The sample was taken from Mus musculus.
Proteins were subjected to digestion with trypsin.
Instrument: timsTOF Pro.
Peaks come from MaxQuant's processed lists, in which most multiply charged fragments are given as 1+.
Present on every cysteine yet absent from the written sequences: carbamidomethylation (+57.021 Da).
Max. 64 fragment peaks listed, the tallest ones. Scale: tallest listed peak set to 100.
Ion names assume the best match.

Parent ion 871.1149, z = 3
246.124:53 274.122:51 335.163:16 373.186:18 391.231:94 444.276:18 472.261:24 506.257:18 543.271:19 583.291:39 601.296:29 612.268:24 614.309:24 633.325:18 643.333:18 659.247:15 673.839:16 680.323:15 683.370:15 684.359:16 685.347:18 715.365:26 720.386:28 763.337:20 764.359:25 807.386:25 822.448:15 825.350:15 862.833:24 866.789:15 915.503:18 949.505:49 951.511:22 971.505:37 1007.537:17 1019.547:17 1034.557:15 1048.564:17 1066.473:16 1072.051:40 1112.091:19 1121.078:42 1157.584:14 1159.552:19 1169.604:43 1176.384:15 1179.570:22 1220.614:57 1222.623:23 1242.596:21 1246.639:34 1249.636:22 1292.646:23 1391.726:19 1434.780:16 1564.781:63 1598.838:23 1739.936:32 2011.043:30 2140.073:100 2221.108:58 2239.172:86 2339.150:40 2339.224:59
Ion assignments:
391.231,y3 +PFK
506.257,y4 +D
720.386,y6 +IT
949.505,y9 +GAT
1048.564,y10 +V
1220.614,y12 +GD
2011.043,y19
2140.073,y20 +E
2239.172,y21 +V
1169.604,y22²⁺ +V
274.122,b2 +CI
373.186,b3 +V
472.261,b4 +V
601.296,b5 +E
1066.473,b9
1179.570,b10 +I
1292.646,b11 +L
1391.726,b12 +V
2221.108,b21
583.291,b5-H2O
246.124,a2
Likeliest peptide: CIVVEEGKEILVGDVGATITDPFK with a sodium ion in place of a proton (+21.982 Da); the site is not settled (90%)
Source protein: Destrin (Dstn, Q9R0P5) | Protein positions: 46-69 | Taxon: Mus musculus | Observed mass: 2610.323 Da